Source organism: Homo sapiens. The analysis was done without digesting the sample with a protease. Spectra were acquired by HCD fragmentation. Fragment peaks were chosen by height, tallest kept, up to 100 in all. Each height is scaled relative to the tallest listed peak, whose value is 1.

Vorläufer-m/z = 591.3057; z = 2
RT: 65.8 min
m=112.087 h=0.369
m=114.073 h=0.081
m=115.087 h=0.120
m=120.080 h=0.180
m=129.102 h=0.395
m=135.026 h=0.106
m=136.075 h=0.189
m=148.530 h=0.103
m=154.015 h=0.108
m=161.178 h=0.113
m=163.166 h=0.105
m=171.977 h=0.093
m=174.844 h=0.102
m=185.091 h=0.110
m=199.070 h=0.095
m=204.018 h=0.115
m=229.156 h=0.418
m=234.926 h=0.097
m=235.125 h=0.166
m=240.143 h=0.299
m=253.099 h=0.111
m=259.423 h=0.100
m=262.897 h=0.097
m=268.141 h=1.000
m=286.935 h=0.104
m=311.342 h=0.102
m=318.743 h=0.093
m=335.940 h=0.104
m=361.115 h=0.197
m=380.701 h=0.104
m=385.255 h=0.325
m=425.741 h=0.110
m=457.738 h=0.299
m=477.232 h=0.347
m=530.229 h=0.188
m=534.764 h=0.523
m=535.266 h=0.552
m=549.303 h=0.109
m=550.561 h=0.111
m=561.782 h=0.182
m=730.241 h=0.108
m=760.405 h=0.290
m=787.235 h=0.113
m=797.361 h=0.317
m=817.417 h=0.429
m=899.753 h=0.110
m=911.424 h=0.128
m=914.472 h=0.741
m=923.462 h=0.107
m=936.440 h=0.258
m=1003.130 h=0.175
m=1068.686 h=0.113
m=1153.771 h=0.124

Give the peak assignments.
y2 +PI at 229.156, y3 +R at 385.255, y6 +PYD at 760.405, y6++ at 380.701, y7 +G at 817.417, y8 +P at 914.472, y8++ at 457.738, b2 +(-17.03)-QR at 268.141, b7 at 797.361, b8++ +R at 477.232, b8-NH3 at 936.440, a2 at 240.143, imm. R-NH3 at 112.087, imm. Y at 136.075

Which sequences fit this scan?
(-17.03)-QRPGPYDRPI, 99%